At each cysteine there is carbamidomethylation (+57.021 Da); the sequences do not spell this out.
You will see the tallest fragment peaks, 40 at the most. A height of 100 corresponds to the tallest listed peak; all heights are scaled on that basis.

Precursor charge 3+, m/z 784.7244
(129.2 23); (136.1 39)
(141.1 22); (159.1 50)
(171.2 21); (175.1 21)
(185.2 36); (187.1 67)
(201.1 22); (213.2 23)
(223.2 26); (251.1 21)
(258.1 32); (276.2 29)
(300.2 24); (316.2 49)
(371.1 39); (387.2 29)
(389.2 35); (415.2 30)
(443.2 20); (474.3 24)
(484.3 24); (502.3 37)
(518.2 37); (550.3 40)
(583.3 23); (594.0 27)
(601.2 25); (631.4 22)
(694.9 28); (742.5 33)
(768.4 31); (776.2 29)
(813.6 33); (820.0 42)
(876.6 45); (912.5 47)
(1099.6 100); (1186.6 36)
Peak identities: y2 +EK (276.2) | y4 +IE (518.2) | y5 +I (631.4) | y5^2 (316.2) | y6 +H (768.4) | y9 +PAY (1099.6) | y9^2 (550.3) | y10 +S (1186.6) | y10^2 (594.0) | y12^2 +TT (694.9) | y13^2 +Y (776.2) | y14^2 +S (820.0) | y15^2 +L (876.6) | b2 +GE (187.1) | b4 +SD (389.2) | b5 +L (502.3) | b6 +V (601.2) | y1-H2O (129.2) | y2-H2O (258.1) | y3-H2O (387.2) | b4-H2O (371.1) | b5-H2O (484.3) | b6-H2O (583.3) | a2 (159.1) | imm Y (136.1)
Plausible peptides: {"GESDLVLSYTTSPAYHIIEEK": "65%", "GESDLVLSYTTSPAYHILEEK": "35%"}

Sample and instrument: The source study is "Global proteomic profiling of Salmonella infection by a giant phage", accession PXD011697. The digesting enzyme was trypsin. Instrument = Orbitrap Fusion Lumos. Expect fragment mass errors of up to 0.5 m/z.